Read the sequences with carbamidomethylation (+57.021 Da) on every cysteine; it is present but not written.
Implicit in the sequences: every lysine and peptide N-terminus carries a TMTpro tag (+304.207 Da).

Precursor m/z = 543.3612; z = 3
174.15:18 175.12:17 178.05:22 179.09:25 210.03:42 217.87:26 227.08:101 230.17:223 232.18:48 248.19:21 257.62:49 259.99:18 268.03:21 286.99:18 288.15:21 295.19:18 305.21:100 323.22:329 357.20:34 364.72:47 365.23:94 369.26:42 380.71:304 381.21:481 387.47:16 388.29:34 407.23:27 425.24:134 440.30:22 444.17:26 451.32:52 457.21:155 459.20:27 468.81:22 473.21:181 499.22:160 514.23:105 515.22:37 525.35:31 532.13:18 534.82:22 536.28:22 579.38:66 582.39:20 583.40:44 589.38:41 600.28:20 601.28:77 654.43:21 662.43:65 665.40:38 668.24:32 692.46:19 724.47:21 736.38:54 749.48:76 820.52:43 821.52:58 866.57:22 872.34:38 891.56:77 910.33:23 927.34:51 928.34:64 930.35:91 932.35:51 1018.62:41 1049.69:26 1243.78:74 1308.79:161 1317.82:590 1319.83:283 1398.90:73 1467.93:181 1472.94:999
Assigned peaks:
451.32 y1 +K
579.38 y2 +Q
692.46 y3 +I
749.48 y4 +G
820.52 y5 +A
891.56 y6 +A
369.26 b1++ +K
440.30 b3++ +AA
468.81 b4++ +G
1049.69 b5 +I
525.35 b5++
589.38 b6++ +Q
305.21 intact tag
Peptide matches:
- KAAGIQK [highly likely, 90%]
Mods: only the fixed ones
Monoisotopic mass: 1627.0603 Da
Precursor error: +0.9 ppm
Matched intensity: 9%
Backbone bonds with an ion: 6 of 6
Residues whose order the peaks leave open: none

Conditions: Protein cleavage by trypsin. Acquisition was done on Orbitrap Exploris 480. These are deconvoluted peaks, so an ion of higher charge, the precursor included, can appear at its 1+ m/z.